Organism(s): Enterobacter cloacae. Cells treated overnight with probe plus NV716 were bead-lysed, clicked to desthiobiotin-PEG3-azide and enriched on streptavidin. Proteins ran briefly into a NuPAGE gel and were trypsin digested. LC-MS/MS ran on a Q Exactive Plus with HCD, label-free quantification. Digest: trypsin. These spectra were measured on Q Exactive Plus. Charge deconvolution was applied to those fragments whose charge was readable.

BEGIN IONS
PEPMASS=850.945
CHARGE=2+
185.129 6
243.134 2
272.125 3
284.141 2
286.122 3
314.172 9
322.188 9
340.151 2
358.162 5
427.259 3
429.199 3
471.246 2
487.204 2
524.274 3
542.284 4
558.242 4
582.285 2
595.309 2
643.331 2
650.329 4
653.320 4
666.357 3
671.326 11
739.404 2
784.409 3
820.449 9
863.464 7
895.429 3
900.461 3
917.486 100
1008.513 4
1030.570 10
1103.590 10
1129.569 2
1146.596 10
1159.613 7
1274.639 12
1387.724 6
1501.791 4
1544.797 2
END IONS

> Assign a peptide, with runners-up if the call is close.
* ALELDEIPGIVNDFR (0.99)

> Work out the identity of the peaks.
185.129 b2+, 243.134 LE internal, 314.172 b3+, 322.188 y2+, 340.151 ELD-H2O internal, 358.162 ELD internal, 427.259 b4+, 471.246 LELD internal, 487.204 ELDE internal, 524.274 b5-H2O+, 542.284 b5+, 643.331 a6+, 650.329 y5+, 653.320 b6-H2O+, 671.326 b6+, 784.409 b7+, 900.461 y8-NH3+, 917.486 y8+, 1030.570 y9+, 1159.613 y10+, 1274.639 y11+, 1387.724 y12+